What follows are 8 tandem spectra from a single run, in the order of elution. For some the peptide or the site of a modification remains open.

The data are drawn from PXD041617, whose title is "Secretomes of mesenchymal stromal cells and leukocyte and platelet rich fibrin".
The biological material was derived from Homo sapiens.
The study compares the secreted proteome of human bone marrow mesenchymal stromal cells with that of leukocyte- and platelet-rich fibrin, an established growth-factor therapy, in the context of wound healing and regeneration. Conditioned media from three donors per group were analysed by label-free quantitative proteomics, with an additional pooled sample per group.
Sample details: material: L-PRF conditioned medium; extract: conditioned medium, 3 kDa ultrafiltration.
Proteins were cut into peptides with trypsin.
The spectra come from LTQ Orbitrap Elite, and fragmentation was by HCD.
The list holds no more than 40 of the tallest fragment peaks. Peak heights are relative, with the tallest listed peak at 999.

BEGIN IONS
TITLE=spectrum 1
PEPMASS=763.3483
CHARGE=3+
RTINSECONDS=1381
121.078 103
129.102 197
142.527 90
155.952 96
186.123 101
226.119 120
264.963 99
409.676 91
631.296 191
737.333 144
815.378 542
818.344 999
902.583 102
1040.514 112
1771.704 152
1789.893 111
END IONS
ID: RLC[Carbamidomethyl]NSPSPQMNGKPC[Carbamidomethyl]EGEAR
Chance of being right: 0.60
Precursor neutral mass: 2287.023 Da
Peak identities: 818.344 [y7], 815.378 [b7], 631.296 [b5], 737.333 [y13++], 226.119 [int PQ], 186.123 [int GK], 409.676 [y7++]

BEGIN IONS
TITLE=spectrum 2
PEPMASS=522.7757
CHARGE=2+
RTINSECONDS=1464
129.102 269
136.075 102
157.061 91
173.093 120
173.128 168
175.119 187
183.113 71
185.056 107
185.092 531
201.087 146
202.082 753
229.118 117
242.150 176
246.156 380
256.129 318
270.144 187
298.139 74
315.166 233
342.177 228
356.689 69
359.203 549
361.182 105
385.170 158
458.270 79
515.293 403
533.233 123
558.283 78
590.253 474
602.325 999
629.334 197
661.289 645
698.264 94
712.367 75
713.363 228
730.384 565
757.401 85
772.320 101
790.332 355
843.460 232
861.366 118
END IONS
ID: SNLQSGVPSR
Chance of being right: 0.99
PTMs: none | Mass error: +0.8 ppm | Share of listed intensity explained: 55% | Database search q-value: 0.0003 | Precursor neutral mass: 1043.537 Da | Order not fixed by the main ion series: S1-N2, P8-S9
Peak identities: 602.325 [y6], 202.082 [b2], 730.384 [y7], 359.203 [y3], 185.092 [int PS], 515.293 [y5], 315.166 [b3], 843.460 [y8], 342.177 [y3-NH3], 713.363 [y7-NH3], 175.119 [y1], 242.150 [int LQ], 185.056 [b2-NH3], 458.270 [y4], 712.367 [y7-H2O], 298.139 [b3-NH3], 356.689 [y7-H2O++]

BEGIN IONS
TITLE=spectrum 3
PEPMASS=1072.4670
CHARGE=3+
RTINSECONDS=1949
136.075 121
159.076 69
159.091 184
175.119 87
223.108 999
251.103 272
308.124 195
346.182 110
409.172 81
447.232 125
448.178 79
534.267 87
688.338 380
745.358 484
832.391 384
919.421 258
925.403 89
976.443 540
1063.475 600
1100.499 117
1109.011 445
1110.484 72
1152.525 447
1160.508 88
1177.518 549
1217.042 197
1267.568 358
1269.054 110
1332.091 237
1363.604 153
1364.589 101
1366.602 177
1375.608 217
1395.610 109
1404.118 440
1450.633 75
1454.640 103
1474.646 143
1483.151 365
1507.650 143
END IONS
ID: SYGTGSETESPRNPSSAGSWNSGSSGPGSTGNR
Chance of being right: 0.99
PTMs: none | Mass error: +0.2 ppm | Share of listed intensity explained: 96% | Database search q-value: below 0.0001 | Precursor neutral mass: 3214.379 Da | Order not fixed by the main ion series: S1-Y2, P11-N13, P14-A17, P27-G28, G31-N32
Peak identities: 223.108 [a2], 1063.475 [y12], 1177.518 [y13], 976.443 [y11], 745.358 [y8], 1152.525 [y24++], 1109.011 [y23++], 1404.118 [y29++], 832.391 [y9], 688.338 [y7], 1483.151 [y31++], 1267.568 [y26++], 251.103 [b2], 919.421 [y10], 1332.091 [y27++], 1375.608 [y28++], 1217.042 [y25++], 308.124 [b3], 159.091 [imm(W)], 1366.602 [b13], 1363.604 [y14], 1474.646 [y31-NH3++], 1507.650 [y16], 447.232 [y4], 136.075 [imm(Y)], 1100.499 [y23-NH3++], 346.182 [y3], 1395.610 [y29-NH3++], 1454.640 [y30++], 925.403 [y20++], 175.119 [y1], 534.267 [y5], 409.172 [b4], 448.178 [b5-H2O], 1450.633 [y15], 159.076 [int GT]

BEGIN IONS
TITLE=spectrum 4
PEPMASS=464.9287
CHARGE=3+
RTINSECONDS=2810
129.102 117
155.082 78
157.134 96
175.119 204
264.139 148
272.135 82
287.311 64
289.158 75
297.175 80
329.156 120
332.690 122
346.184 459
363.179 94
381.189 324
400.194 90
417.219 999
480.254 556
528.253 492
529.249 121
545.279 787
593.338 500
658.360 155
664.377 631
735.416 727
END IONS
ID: [Carbamidomethyl]-VSHVLAALQAGNR
Chance of being right: 0.60
Lower-ranked matches: VSH[Carbamidomethyl]VLAALQAGNR 0.10
Same sequence; the site is what is uncertain.
Precursor neutral mass: 1391.764 Da
Peak identities (first sequence): 417.219 [y4], 545.279 [y5], 735.416 [b7], 664.377 [b6], 480.254 [b4], 593.338 [b5], 528.253 [y5-NH3], 346.184 [y3], 381.189 [b3], 175.119 [y1], 658.360 [y6], 332.690 [b6++], 329.156 [y3-NH3], 129.102 [a1], 363.179 [b3-H2O], 400.194 [y4-NH3], 272.135 [y2-NH3], 297.175 [b5++], 289.158 [y2]

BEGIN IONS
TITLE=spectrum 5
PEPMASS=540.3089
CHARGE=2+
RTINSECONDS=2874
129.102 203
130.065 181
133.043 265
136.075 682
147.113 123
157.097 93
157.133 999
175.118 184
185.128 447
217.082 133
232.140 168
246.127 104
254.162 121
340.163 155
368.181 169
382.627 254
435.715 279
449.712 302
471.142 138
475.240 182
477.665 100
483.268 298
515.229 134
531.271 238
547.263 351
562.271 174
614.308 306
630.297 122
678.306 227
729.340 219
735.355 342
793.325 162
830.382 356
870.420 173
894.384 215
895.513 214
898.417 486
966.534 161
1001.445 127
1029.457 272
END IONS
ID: IASSSGFVAIK
Chance of being right: 0.45
Precursor neutral mass: 1078.603 Da
Peak identities: 157.133 [a2], 185.128 [b2], 129.102 [y1-H2O], 966.534 [y10], 147.113 [y1]

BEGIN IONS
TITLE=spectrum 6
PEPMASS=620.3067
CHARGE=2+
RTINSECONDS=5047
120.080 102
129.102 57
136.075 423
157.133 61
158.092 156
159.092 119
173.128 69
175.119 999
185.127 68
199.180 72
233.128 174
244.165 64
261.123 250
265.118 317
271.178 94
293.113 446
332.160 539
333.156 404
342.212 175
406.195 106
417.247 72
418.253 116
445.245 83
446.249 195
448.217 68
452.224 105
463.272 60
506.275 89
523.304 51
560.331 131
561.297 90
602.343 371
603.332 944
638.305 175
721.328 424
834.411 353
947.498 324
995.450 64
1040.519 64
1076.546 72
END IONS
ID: YELLC[Carbamidomethyl]LDGTR
Chance of being right: 0.99
PTMs: carbamidomethylation on C5 | Mass error: +1.9 ppm | Share of listed intensity explained: 44% | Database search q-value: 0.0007 | Precursor neutral mass: 1238.599 Da | Order not fixed by the main ion series: D7-T9
Peak identities: 175.119 [y1], 293.113 [b2], 721.328 [y6], 136.075 [imm(Y)], 834.411 [y7], 947.498 [y8], 265.118 [a2], 158.092 [y1-NH3], 406.195 [b3], 561.297 [y5], 1076.546 [y9], 448.217 [y4]

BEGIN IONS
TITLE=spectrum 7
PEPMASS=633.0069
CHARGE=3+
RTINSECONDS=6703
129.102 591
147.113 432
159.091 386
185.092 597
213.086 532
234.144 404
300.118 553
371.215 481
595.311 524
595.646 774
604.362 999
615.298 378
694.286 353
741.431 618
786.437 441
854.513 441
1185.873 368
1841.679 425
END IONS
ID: LPDSLTTWEIHGLSLSK
Chance of being right: 0.90
PTMs: none | Mass error: -0.2 ppm | Share of listed intensity explained: 88% | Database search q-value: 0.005 | Precursor neutral mass: 1895.999 Da | Order not fixed by the main ion series: P2-D3, S4-E9, G12-L15
Peak identities: 604.362 [y6], 595.646 [y16+++ M+1], 741.431 [y7], 185.092 [int PD-CO], 129.102 [y1-H2O], 300.118 [int PDS], 213.086 [int PD], 595.311 [y16+++], 371.215 [y7++], 786.437 [y14++], 854.513 [y8], 147.113 [y1], 234.144 [y2], 159.091 [imm(W)], 615.298 [int PDSLTT]

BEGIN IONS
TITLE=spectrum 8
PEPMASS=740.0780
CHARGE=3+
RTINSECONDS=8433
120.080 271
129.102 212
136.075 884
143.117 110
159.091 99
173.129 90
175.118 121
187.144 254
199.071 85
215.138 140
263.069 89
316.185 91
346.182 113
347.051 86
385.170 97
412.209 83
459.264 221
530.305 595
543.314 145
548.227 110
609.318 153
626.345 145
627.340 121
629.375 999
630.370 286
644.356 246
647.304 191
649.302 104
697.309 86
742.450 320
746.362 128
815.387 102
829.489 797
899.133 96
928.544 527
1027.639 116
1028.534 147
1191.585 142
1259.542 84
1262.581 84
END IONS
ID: TLTNLTPGTEYVVSIVALNGR
Chance of being right: 0.99
PTMs: none | Mass error: +5.3 ppm | Share of listed intensity explained: 73% | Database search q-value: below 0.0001 | Precursor neutral mass: 2217.212 Da | Order not fixed by the main ion series: T1-L2, N4-L5, P7-E10, N19-G20
Peak identities: 629.375 [y6], 136.075 [imm(Y)], 829.489 [y8], 530.305 [y5], 928.544 [y9], 742.450 [y7], 187.144 [a2], 644.356 [b6], 459.264 [y4], 647.304 [int PGTEYV], 1028.534 [b10], 626.345 [b6-H2O], 543.314 [b5], 1191.585 [b11], 215.138 [b2], 175.118 [y1], 627.340 [b6-NH3], 1027.639 [y10], 346.182 [y3], 385.170 [int PGTE], 316.185 [b3]